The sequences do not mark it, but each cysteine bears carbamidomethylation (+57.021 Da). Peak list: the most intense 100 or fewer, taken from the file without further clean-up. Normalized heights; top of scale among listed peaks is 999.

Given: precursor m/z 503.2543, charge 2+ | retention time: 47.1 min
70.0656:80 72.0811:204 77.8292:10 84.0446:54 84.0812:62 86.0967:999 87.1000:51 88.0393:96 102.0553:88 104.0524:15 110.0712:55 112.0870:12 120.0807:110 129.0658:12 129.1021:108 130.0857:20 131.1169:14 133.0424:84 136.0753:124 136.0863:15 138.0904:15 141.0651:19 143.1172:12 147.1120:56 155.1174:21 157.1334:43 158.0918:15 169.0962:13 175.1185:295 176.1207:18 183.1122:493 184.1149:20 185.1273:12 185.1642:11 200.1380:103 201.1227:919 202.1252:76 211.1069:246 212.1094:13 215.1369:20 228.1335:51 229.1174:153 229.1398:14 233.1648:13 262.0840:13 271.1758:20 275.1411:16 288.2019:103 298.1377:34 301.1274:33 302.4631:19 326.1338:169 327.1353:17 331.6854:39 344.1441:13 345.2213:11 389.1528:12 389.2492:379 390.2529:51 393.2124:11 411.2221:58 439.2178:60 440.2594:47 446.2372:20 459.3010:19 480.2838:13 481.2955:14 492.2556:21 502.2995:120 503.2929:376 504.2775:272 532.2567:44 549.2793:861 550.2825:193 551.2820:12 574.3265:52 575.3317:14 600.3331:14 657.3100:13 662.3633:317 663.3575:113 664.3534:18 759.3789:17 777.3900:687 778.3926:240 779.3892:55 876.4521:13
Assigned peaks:
175.12,y1 +R
288.20,y2 +L
389.25,y3 +T
549.28,y4 +C
275.14,y4++
662.36,y5 +L
331.69,y5++
777.39,y6 +D
876.45,y7 +V
229.12,b2 +EV
344.14,b3 +D
158.09,y1-NH3
271.18,y2-NH3
532.26,y4-NH3
759.38,y6-H2O
211.11,b2-H2O
326.13,b3-H2O
439.22,b4-H2O
102.06,a1
201.12,a2
215.14,int. TL
262.08,int. CT
72.08,V immonium
84.04,E-H2O immonium
86.10,L/I immonium
88.04,D immonium
112.09,R-NH3 immonium
133.04,C(cam) immonium
87.10,L/I immonium iso1
176.12,y1 iso1
202.13,a2 iso1
212.11,b2-H2O iso1
327.14,b3-H2O iso1
390.25,y3 iso1
550.28,y4 iso1
551.28,y4 iso2
778.39,y6 iso1
779.39,y6 iso2
Best hit: EVDLCTLR, secure
Modifications: only the fixed ones | Elemental formula: C41H72N12O15S | Monoisotopic mass: 1004.4961 Da | Bonds covered: 7 of 7 | Observed mass: 1004.494 Da | Order not fixed by the main ion series: none

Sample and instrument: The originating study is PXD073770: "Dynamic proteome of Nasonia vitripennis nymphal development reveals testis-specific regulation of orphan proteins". The sample derives from Nasonia vitripennis. Digestion: trypsin. What were the spectra measured on? Q Exactive HF.